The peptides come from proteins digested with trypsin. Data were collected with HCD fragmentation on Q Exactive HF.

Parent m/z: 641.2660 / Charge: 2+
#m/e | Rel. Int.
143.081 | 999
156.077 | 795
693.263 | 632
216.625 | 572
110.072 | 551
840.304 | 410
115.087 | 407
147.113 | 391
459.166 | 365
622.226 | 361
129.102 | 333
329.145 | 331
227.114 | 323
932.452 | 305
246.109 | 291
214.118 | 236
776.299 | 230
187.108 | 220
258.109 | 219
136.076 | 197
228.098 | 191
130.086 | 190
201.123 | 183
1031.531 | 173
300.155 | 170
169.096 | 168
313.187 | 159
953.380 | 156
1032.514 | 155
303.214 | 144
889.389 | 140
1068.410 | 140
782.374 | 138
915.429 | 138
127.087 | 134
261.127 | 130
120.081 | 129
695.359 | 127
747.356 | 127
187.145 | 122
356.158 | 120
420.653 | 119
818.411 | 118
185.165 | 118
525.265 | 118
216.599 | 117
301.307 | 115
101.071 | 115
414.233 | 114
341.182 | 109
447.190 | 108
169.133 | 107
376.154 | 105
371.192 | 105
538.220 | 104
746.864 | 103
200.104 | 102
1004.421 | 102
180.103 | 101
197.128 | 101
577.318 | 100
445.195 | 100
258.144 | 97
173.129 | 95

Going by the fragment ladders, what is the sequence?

From precursor m/z 641.2660 and charge 2+, the neutral mass comes to 1280.517 Da.

Start at 19.018 (water plus a proton) and follow the y series from the C-terminus:
y1 156.077: +137.059 = H
y2 227.114: +71.037 = A
y3 356.158: +129.044 = E
y4 459.166: +103.008 = C
y5 622.226: +163.060 = Y
y6 693.263: +71.037 = A
y7 840.304: +147.041 = M(+15.99)
y8 953.380: +113.076 = L/I
y9 1068.410: +115.030 = D
Final y -> MH+: 213.11 = a gap (could be G + R, or N + V, in either order)

In the b series, reading runs from the N-terminus and begins at a proton (1.007):
b2 143.081: +142.074 = a gap consistent with A + A
b3 214.118: +71.037 = A
b4 329.145: +115.027 = D

Putting the steps together: [gap 142.074]ADLM(ox)AYCEAH. This is not a full sequence. L is written for L/I.

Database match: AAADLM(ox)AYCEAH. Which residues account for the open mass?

142.074 = AA (calculated 142.074)
Peptide mass: 1280.517 Da (calculated).

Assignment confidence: 99%
Marked peaks: 110.072 = Imm-H, 115.087 = a2, 136.076 = Imm-Y, 143.081 = b2, 156.077 = y1, 214.118 = b3, 227.114 = y2, 258.109 = int AAD, 261.127 = int LM(ox), 300.155 = int ADL, 329.145 = b4, 356.158 = y3, 371.192 = int AADL, 376.154 = int DLM(ox), 420.653 = y7 2+, 447.190 = int ADLM(ox), 459.166 = y4, 525.265 = b6-CH4SO, 622.226 = y5, 693.263 = y6, 776.299 = y7-CH4SO, 840.304 = y7, 889.389 = y8-CH4SO, 953.380 = y8, 1068.410 = y9